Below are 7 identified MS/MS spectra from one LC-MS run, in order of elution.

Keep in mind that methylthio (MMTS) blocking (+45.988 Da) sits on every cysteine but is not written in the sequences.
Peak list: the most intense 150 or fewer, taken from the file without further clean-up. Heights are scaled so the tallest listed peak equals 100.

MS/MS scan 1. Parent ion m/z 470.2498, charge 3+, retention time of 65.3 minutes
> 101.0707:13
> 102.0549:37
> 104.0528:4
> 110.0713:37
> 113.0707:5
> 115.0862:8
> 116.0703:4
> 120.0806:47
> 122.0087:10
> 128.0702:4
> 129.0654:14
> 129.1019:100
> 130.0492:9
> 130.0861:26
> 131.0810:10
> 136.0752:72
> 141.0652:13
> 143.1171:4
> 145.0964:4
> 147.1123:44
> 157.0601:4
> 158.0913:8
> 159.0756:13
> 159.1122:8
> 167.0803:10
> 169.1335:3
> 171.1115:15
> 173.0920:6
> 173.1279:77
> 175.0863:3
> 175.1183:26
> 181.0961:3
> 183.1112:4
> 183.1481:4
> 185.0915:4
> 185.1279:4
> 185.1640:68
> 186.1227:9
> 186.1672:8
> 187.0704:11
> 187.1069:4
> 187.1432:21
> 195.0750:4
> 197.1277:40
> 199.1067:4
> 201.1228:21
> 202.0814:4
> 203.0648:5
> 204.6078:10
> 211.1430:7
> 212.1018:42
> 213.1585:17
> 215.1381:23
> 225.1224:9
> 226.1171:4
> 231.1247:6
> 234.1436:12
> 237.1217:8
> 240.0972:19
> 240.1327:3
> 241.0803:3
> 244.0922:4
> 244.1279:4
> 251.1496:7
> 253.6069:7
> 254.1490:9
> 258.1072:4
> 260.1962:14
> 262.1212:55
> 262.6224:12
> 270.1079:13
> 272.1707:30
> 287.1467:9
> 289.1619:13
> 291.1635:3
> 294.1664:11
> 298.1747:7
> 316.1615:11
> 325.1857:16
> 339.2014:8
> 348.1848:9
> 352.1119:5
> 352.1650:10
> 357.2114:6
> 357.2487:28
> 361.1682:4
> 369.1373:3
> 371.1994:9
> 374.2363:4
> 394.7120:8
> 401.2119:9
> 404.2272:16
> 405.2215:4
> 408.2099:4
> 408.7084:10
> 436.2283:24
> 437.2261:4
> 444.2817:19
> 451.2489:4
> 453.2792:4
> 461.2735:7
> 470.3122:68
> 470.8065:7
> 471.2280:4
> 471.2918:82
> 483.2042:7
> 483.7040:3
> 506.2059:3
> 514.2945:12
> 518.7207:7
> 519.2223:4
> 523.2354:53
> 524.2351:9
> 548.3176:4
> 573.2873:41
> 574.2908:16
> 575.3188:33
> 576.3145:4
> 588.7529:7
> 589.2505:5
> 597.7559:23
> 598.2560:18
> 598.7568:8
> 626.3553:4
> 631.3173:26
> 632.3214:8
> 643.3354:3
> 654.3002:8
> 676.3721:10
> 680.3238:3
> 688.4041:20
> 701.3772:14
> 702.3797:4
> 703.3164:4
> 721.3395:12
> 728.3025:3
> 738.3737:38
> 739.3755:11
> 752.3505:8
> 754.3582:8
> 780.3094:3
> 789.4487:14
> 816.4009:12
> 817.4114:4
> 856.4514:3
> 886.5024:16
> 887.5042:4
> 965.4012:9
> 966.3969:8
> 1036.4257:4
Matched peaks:
m/z 104.0528: immonium M
m/z 110.0713: immonium H
m/z 129.1019: y1-18
m/z 130.0861: y1-17
m/z 147.1123: y1
m/z 204.6078: b3^2
m/z 253.6069: b4-17^2
m/z 260.1962: y2
m/z 262.1212: b4^2
m/z 262.6224: b4^2 13C
m/z 294.1664: b2
m/z 298.1747: SPL internal
m/z 352.1650: b6-18^2
m/z 357.2487: y3
m/z 361.1682: b6^2
m/z 408.2099: b3
m/z 408.7084: b7-18^2
m/z 444.2817: y4
m/z 506.2059: b4-17
m/z 523.2354: b4
m/z 524.2351: b4 13C
m/z 575.3188: y5
m/z 688.4041: y6
m/z 721.3395: b6
m/z 789.4487: y7
m/z 816.4009: b7-18
m/z 817.4114: b7-18 13C
m/z 886.5024: y8
m/z 887.5042: y8 13C
What it could be:
1) RHNDPTLMSPLK [secure, 99%]
Mods: none
Error: -1.2 ppm
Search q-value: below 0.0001
Taxon: Saccharomyces cerevisiae
Precursor neutral mass: 1407.728 Da

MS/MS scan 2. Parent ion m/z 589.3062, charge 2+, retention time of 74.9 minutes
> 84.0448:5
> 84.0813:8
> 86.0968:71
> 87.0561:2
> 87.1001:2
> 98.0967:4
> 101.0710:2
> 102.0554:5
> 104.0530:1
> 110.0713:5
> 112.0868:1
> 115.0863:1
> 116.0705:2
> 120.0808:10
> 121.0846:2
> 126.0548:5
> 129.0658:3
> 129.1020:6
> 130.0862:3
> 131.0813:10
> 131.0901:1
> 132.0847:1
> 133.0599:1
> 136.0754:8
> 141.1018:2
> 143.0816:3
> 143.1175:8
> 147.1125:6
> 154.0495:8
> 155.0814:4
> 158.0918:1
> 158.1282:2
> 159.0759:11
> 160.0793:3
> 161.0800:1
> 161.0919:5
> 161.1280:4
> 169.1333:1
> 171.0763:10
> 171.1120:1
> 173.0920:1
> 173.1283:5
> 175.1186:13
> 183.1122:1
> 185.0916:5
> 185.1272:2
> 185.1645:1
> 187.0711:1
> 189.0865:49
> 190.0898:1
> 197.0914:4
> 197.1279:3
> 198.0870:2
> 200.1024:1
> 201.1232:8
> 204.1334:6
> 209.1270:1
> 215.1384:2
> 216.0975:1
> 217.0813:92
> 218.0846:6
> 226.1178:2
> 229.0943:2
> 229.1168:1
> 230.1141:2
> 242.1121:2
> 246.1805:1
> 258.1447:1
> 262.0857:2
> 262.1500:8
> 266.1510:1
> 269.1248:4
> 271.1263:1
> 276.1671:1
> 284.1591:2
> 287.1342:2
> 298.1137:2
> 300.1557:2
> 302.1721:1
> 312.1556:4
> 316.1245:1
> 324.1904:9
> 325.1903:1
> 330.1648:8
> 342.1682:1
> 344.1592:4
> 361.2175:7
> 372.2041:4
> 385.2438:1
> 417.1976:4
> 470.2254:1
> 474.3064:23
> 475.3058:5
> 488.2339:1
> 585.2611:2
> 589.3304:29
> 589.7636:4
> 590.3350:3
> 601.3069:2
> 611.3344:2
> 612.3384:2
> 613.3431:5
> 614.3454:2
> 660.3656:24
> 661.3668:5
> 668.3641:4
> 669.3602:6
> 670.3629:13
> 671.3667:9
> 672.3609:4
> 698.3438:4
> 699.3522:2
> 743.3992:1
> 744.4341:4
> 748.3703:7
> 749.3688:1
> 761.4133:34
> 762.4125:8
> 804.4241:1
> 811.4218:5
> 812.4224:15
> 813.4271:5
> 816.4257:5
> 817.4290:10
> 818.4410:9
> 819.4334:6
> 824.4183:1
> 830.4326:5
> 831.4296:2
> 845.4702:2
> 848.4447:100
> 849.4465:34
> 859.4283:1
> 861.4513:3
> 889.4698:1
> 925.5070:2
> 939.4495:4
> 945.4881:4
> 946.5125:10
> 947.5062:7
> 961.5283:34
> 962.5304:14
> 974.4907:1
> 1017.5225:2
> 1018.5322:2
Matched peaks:
m/z 84.0448: immonium E-18
m/z 86.0968: immonium L/I
m/z 87.1001: immonium L/I 13C
m/z 102.0554: immonium E
m/z 112.0868: immonium R-17
m/z 155.0814: TA-18 internal
m/z 158.0918: y1-17
m/z 159.0759: AD-28 internal
m/z 160.0793: AD-28 internal 13C
m/z 173.0920: TA internal
m/z 173.1283: IS-28 internal
m/z 175.1186: y1
m/z 183.1122: IS-18 internal
m/z 187.0711: AD internal
m/z 189.0865: a2
m/z 190.0898: a2 13C
m/z 201.1232: IS internal
m/z 217.0813: b2
m/z 218.0846: b2 13C
m/z 229.1168: DL internal
m/z 262.1500: y2
m/z 300.1557: ADL internal
m/z 302.1721: a3
m/z 312.1556: b3-18
m/z 330.1648: b3
m/z 361.2175: y3
m/z 372.2041: y7-18^2
m/z 417.1976: b4
m/z 474.3064: y4
m/z 475.3058: y4 13C
m/z 660.3656: y6
m/z 661.3668: y6 13C
m/z 743.3992: y7-18
m/z 761.4133: y7
m/z 762.4125: y7 13C
m/z 830.4326: y8-18
m/z 831.4296: y8-18 13C
m/z 848.4447: y8
m/z 849.4465: y8 13C
m/z 961.5283: y9
m/z 962.5304: y9 13C
What it could be:
1) SEISTADLVSR [secure, 99%]
Mods: none
Error: -0.7 ppm
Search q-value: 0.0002
Taxon: Saccharomyces cerevisiae
Precursor neutral mass: 1176.598 Da

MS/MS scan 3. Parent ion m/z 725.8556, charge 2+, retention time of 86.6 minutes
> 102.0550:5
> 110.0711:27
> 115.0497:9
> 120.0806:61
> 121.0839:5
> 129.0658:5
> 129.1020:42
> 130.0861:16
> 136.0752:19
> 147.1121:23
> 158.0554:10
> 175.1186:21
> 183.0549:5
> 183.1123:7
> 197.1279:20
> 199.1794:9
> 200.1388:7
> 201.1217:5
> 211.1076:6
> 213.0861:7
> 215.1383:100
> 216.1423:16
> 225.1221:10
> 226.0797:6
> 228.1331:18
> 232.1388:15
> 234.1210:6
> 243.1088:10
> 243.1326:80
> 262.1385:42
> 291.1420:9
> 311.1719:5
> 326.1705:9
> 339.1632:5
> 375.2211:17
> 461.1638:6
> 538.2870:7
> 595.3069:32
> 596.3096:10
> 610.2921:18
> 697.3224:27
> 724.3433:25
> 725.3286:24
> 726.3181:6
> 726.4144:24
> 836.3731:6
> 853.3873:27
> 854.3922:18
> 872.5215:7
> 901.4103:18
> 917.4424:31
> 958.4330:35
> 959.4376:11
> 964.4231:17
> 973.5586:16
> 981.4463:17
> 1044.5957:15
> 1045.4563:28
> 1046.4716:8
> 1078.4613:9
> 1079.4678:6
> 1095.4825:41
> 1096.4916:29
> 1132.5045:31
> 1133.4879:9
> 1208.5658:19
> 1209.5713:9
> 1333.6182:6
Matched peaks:
m/z 102.0550: a1
m/z 129.1020: y1-18
m/z 130.0861: y1-17
m/z 136.0752: immonium Y
m/z 147.1121: y1
m/z 200.1388: LN-28 internal
m/z 215.1383: a2
m/z 216.1423: a2 13C
m/z 225.1221: b2-18
m/z 228.1331: LN internal
m/z 243.1088: NQ internal
m/z 243.1326: b2
m/z 262.1385: y2
m/z 375.2211: y3
m/z 538.2870: y4
m/z 595.3069: y5
m/z 596.3096: y5 13C
m/z 853.3873: y7
m/z 854.3922: y7 13C
m/z 964.4231: y8-17
m/z 981.4463: y8
m/z 1078.4613: y9-17
m/z 1079.4678: y9-17 13C
m/z 1095.4825: y9
m/z 1096.4916: y9 13C
m/z 1208.5658: y10
m/z 1209.5713: y10 13C
What it could be:
1) ELLNQEEGYIDK [secure, 99%]
Mods: none
Error: -1.4 ppm
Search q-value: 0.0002
Taxon: Saccharomyces cerevisiae
Precursor neutral mass: 1449.697 Da

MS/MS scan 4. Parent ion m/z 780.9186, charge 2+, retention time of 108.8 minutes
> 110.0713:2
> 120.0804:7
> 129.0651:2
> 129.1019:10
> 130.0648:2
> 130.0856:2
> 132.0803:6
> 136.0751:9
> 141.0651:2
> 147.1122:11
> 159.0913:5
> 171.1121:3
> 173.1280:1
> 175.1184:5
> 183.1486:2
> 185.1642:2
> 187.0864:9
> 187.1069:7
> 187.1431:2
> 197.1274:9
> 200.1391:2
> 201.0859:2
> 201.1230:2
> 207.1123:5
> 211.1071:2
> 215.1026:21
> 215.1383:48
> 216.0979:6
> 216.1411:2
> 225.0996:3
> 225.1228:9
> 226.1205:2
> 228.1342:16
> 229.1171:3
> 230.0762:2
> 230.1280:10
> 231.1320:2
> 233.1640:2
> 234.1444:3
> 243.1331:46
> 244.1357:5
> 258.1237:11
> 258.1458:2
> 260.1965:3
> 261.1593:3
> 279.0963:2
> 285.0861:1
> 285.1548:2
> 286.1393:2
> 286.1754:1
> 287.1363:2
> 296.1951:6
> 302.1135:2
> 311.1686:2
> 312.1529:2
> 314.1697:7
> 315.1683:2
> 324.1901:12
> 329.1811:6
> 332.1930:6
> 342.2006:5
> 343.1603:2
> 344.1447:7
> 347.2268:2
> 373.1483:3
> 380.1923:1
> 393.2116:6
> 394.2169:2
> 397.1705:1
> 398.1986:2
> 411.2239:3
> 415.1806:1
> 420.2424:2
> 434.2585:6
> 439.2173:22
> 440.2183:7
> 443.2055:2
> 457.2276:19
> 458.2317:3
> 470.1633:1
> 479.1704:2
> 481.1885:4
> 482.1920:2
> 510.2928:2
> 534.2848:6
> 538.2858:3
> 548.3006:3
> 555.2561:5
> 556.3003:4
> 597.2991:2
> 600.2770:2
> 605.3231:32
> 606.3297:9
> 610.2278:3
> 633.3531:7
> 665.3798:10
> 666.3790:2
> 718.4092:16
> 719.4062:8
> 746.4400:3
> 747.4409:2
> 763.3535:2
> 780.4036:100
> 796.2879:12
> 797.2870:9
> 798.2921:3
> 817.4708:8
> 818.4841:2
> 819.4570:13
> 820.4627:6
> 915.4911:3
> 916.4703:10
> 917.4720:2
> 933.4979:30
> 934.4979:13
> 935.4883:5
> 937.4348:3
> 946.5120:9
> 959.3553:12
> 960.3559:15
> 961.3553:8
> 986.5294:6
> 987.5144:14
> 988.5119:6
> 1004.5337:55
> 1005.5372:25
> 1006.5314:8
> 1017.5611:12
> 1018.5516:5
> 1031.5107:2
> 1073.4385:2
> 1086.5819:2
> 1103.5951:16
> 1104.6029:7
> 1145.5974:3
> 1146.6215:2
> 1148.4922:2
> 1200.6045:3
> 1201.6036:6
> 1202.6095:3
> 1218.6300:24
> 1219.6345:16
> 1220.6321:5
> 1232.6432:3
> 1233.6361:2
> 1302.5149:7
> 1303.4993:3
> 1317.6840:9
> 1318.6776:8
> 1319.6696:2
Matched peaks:
m/z 129.1019: y1-18
m/z 130.0856: y1-17
m/z 147.1122: y1
m/z 171.1121: VA internal
m/z 173.1280: SL-28 internal
m/z 187.1069: VD-28 internal
m/z 201.1230: SL internal
m/z 215.1026: VD internal
m/z 215.1383: a2
m/z 216.0979: NT internal
m/z 216.1411: a2 13C
m/z 225.1228: b2-18
m/z 243.1331: b2
m/z 244.1357: b2 13C
m/z 260.1965: y2
m/z 285.1548: VAN internal
m/z 286.1393: DVA internal
m/z 287.1363: ANT internal
m/z 311.1686: NTI-18 internal
m/z 314.1697: VDV internal
m/z 324.1901: b3-18
m/z 329.1811: NTI internal
m/z 342.2006: b3
m/z 347.2268: y3
m/z 434.2585: y4
m/z 439.2173: b4-18
m/z 440.2183: b4-18 13C
m/z 457.2276: b4
m/z 458.2317: b4 13C
m/z 538.2858: b5-18
m/z 548.3006: y5
m/z 556.3003: b5
m/z 605.3231: y6
m/z 606.3297: y6 13C
m/z 718.4092: y7
m/z 719.4062: y7 13C
m/z 819.4570: y8
m/z 820.4627: y8 13C
m/z 915.4911: y9-18
m/z 916.4703: y9-17
m/z 917.4720: y9-17 13C
m/z 933.4979: y9
m/z 934.4979: y9 13C
m/z 986.5294: y10-18
m/z 987.5144: y10-17
m/z 988.5119: y10-17 13C
m/z 1004.5337: y10
m/z 1005.5372: y10 13C
m/z 1086.5819: y11-17
m/z 1103.5951: y11
m/z 1104.6029: y11 13C
m/z 1200.6045: y12-18
m/z 1201.6036: y12-17
m/z 1202.6095: y12-17 13C
m/z 1218.6300: y12
m/z 1219.6345: y12 13C
m/z 1220.6321: y12 13C2
m/z 1317.6840: y13
m/z 1318.6776: y13 13C
m/z 1319.6696: y13 13C2
What it could be:
1) ELVDVANTIGNSSLK as its M+1 isotope [probable, 90%]
Mods: none
Precursor neutral mass: 1559.823 Da (M+1 peak)
Apparently also in the isolation window: AWDNLYGEECGQK (2+, m/z 779.82): b2 258.1237, y3 332.1930, b3 373.1483, y4 481.1885, b5 600.2770, y5 610.2278, y7 796.2879, y8 959.3553

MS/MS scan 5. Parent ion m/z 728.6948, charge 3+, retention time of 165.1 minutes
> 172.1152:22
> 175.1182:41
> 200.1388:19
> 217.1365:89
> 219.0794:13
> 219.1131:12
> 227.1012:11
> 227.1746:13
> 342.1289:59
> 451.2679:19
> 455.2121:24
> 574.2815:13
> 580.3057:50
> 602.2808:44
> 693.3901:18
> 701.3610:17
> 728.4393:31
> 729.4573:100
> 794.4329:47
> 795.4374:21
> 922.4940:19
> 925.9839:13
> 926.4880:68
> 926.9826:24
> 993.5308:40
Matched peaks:
m/z 175.1182: y1
m/z 217.1365: a2
m/z 227.1012: PE internal
m/z 342.1289: PED internal
m/z 451.2679: y3
m/z 455.2121: IPED internal
m/z 580.3057: y4
m/z 602.2808: PEDLF internal
m/z 693.3901: y5
m/z 794.4329: y6
m/z 795.4374: y6 13C
m/z 922.4940: y7
m/z 993.5308: y8
What it could be:
1) MIPEDLFVMDAQTLEYLR [probable, 90%]
Mods: none
Error: -0.8 ppm
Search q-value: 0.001
Taxon: Saccharomyces cerevisiae
Precursor neutral mass: 2183.063 Da

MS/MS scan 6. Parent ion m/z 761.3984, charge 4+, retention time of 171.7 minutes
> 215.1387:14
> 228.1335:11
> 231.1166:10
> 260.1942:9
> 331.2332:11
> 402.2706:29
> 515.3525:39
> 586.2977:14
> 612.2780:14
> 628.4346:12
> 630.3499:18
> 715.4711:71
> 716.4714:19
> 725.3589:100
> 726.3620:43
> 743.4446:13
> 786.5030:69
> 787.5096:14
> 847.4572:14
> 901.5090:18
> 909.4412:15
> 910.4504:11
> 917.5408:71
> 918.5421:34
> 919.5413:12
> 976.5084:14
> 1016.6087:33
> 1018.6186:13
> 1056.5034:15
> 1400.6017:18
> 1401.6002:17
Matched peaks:
m/z 228.1335: GAV internal
m/z 231.1166: VM internal
m/z 260.1942: y2
m/z 331.2332: y3
m/z 402.2706: y4
m/z 515.3525: y5
m/z 612.2780: b4
m/z 628.4346: y6
m/z 715.4711: y7
m/z 716.4714: y7 13C
m/z 725.3589: b5
m/z 726.3620: b5 13C
m/z 786.5030: y8
m/z 787.5096: y8 13C
m/z 909.4412: b7
m/z 910.4504: b7 13C
m/z 917.5408: y9
m/z 918.5421: y9 13C
m/z 919.5413: y9 13C2
m/z 1016.6087: y10
m/z 1056.5034: b8
m/z 1400.6017: b11
m/z 1401.6002: b11 13C
What it could be:
1) YRYELPSFNDDIQGTGAVVMASLIAALK [secure, 99%]
Mods: none
Error: +3.7 ppm
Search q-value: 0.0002
Taxon: Saccharomyces cerevisiae
Precursor neutral mass: 3041.564 Da

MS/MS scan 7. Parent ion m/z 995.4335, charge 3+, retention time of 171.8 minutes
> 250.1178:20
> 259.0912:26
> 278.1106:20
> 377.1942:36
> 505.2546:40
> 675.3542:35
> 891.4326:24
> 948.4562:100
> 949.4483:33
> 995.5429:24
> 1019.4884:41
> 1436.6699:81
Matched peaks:
m/z 250.1178: a2
m/z 259.0912: EE internal
m/z 278.1106: b2
m/z 377.1942: y3
m/z 505.2546: y4
m/z 675.3542: y6
m/z 891.4326: y8
m/z 948.4562: y9
m/z 1019.4884: y10
What it could be:
1) NYNAAEALDQMEEDLEEAGSEAVQAMR [probable, 90%]
Mods: none
Error: -0.8 ppm
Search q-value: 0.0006
Taxon: Saccharomyces cerevisiae
Precursor neutral mass: 2983.279 Da

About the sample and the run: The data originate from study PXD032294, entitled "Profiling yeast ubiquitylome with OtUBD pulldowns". The sample was prepared from Saccharomyces cerevisiae. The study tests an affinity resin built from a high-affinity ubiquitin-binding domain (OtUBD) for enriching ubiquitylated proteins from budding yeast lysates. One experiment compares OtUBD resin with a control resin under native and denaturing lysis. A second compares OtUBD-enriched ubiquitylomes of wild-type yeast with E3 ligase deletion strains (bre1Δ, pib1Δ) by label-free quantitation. Digested with trypsin. Analysis was carried out on Q Exactive.